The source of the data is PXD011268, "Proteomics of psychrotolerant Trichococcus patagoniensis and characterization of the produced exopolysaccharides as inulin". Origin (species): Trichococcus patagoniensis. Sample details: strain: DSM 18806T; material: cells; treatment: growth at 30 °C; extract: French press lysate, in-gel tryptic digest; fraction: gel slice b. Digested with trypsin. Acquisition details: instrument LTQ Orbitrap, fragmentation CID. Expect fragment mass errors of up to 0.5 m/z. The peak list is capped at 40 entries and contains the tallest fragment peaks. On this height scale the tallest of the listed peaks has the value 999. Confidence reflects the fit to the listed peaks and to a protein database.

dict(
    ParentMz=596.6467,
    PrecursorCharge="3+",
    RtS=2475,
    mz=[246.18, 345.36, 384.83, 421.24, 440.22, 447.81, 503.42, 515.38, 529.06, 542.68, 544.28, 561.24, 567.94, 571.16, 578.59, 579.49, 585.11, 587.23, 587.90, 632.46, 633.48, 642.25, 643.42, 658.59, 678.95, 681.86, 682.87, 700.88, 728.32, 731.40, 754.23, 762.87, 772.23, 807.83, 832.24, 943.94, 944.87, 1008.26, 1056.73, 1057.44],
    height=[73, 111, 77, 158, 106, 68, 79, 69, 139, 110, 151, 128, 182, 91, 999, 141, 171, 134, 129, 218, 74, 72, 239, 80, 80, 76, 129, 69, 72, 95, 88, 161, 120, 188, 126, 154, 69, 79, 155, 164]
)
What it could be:
1. LMDELVAGDIVEGTVAR: 0.99
Mods: none | Elemental formula: C76H130N20O27S | Calculated mass: 1786.9135 Da | Share of listed intensity explained: 49% | Bond coverage: 7 of 16 | Source protein: SSU ribosomal protein S1P (C8U37_10772, A0A2T5ILJ9) | Residues: 204-220 | Organism: Trichococcus patagoniensis | Order taken from the database: L1-V6, A7-I10, G13-T14
Peak assignments: [(246.18, "y2"), (345.36, "y3"), (503.42, "y5"), (529.06, "b10^2"), (544.28, "y11^2"), (578.59, "b11^2"), (632.46, "y6"), (633.48, "y6 iso1"), (643.42, "b12^2"), (731.40, "y7"), (754.23, "b7-H2O"), (762.87, "b15-H2O^2"), (807.83, "b16^2"), (1057.44, "b10")]